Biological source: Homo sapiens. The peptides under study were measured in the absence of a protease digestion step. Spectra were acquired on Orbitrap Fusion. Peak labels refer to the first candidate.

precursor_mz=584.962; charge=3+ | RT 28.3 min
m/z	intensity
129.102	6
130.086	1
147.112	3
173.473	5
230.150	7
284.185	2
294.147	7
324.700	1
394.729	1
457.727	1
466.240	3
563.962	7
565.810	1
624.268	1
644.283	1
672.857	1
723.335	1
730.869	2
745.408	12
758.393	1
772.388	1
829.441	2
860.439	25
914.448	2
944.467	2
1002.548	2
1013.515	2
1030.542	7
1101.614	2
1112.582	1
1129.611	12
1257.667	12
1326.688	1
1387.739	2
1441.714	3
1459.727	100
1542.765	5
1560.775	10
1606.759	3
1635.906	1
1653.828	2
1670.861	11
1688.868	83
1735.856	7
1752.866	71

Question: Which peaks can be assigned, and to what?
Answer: 147.112: y1 +K, 294.147: y2 +M(+15.99), 624.268: y5 +QSD, 723.335: y6 +V, 745.408: b6, 860.439: b7 +D, 466.240: b8^2 +A, 1030.542: b9 +V, 1129.611: b10 +V, 1257.667: b11 +Q, 672.857: b12^2 +S, 1459.727: b13 +D, 1606.759: b14 +M(+15.99), 129.102: y1-18, 130.086: y1-17, 230.150: y2-64, 829.441: y8-64, 944.467: y9-64, 914.448: b8-17, 457.727: b8-17^2, 1013.515: b9-17, 1112.582: b10-17, 1326.688: b12-18, 1441.714: b13-18, 1542.765: b14-64, 1002.548: a9, 1101.614: a10, 1752.866: p

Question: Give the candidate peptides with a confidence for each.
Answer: IGRRFDDAVVQSDM(+15.99)K (prob. 0.99)

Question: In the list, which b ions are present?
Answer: b6, b7, b8, b9, b10, b11, b12, b13 and b14.

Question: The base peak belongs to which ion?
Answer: The annotation at m/z 1459.727 is b13, which stands for the first 13 residues (IGRRFDDAVVQSD), charge 1+.